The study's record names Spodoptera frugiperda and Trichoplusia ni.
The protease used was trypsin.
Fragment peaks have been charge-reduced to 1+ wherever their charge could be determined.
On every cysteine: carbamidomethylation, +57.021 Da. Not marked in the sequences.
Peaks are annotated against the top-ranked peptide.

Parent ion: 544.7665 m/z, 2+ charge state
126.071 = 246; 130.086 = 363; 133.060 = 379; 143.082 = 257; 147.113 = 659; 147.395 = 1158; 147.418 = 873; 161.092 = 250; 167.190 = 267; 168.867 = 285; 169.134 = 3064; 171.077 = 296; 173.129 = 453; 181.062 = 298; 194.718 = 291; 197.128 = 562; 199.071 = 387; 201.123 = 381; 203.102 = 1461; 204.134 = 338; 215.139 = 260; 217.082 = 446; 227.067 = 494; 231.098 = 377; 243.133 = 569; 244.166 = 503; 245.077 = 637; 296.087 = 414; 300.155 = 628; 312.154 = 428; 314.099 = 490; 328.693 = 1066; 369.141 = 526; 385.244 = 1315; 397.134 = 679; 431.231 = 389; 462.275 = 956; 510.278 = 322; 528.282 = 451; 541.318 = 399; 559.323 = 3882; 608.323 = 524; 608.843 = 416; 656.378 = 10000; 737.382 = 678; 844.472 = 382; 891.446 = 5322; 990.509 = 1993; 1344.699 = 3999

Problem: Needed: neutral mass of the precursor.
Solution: A neutral mass of 1087.518 Da follows from (m/z − 1.00728) × 2.

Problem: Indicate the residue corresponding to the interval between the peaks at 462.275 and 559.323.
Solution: Here the gap is 97.048, a match for proline (P) with its residue mass of 97.053.

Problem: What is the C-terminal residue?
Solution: Lysine, K.

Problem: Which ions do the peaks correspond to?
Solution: y1 (147.113); y4 (462.275); y5 (559.323); y6 (656.378); y6 2+ (328.693); y8 (844.472); b2 (245.077); y1-NH3 (130.086); b2-H2O (227.067); b3-H2O (314.099); a2 (217.082)

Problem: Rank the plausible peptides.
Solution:
* EDSTPPPAFK	secure, 99%